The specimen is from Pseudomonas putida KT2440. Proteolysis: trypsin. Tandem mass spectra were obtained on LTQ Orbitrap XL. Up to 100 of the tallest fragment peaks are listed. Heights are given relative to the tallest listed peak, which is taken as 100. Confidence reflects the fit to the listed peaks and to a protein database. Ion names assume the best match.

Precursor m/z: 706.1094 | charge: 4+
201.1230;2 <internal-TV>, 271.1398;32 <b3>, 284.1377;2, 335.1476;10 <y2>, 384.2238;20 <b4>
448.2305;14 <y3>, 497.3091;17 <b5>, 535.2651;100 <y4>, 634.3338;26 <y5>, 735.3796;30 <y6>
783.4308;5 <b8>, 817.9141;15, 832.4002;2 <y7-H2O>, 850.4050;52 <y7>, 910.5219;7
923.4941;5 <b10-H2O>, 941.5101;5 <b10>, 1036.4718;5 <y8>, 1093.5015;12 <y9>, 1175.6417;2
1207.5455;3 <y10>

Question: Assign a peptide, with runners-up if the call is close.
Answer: AAQLLTNAGTLASTVTTNGWDTVSIC(cam)R [very high, 99%]

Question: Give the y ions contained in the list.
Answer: y2, y3, y4, y5, y6, y7, y8, y9 and y10.

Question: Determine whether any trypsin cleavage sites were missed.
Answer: No missed cleavages.